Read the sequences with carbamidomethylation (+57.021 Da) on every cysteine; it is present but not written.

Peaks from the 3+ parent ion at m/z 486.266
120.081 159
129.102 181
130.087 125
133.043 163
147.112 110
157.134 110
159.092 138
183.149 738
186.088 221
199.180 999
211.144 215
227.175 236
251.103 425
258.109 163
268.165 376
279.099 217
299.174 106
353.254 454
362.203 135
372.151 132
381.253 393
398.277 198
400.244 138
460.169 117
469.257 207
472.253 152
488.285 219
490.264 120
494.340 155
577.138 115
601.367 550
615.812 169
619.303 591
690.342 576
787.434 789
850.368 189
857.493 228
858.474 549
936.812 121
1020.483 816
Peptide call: LIPLGLCAEQNTK
Probability correct: 0.99
Modifications: only the fixed ones
Calculated monoisotopic mass: 1455.7756 Da
Stretches of unproven order: P3-L4, N11-T12
Peak annotations: 199.18 -> a2, 1020.48 -> y9, 619.30 -> y5, 690.34 -> y6, 268.17 -> internal PLG, 227.18 -> b2, 850.37 -> y7, 129.10 -> y1-H2O, 615.81 -> y11^2+, 133.04 -> imm. C(cam), 494.34 -> b5, 472.25 -> y4-H2O, 362.20 -> y3, 372.15 -> internal EQN, 130.09 -> y1-NH3, 490.26 -> y4, 147.11 -> y1

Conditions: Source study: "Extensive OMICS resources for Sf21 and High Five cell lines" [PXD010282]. The study's record names Spodoptera frugiperda and Trichoplusia ni. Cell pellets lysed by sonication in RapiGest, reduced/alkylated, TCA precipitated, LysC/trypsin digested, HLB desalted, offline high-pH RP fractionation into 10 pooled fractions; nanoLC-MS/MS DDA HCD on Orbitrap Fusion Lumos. Experimental condition: strain: High Five; material: cells; extract: tryptic peptides, high pH reversed-phase prefractionated; method: MaxQuant Andromeda peak list, HCD FTMS. Protease used: trypsin. Charge deconvolution was applied to those fragments whose charge was readable.